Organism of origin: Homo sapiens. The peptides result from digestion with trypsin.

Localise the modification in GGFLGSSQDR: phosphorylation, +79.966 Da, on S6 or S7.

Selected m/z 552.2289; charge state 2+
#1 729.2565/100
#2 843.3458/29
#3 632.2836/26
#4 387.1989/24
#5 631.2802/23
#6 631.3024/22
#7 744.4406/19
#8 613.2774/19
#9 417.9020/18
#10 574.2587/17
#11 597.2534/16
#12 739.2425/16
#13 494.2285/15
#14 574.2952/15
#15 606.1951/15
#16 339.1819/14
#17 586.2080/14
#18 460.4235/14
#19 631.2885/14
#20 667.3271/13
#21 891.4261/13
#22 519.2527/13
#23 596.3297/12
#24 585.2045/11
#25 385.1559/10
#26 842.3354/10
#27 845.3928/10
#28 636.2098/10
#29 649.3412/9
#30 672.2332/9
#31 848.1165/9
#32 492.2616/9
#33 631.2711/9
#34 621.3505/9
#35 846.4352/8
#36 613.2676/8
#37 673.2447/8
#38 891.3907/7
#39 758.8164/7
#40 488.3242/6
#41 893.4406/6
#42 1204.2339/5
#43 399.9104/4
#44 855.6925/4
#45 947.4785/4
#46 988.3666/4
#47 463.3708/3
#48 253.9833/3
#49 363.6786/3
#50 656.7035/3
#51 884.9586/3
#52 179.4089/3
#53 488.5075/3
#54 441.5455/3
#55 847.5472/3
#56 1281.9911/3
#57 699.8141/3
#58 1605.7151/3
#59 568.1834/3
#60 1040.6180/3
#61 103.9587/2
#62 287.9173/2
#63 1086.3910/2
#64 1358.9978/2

The modification must be on S7, not on S6, to fit b6 at 519.2527 and y4 at 585.2045. The peptide is GGFLGSS[Phospho]QDR, with the modification on S7.

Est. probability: 95%
Interpreted peaks: 585.20 -> y4; 672.23 -> y5; 729.26 -> y6; 842.34 -> y7; 519.25 -> b6; 568.18 -> y4-NH3; 574.26 -> y5-H3PO4; 631.28 -> y6-H3PO4; 891.43 -> y8-H3PO4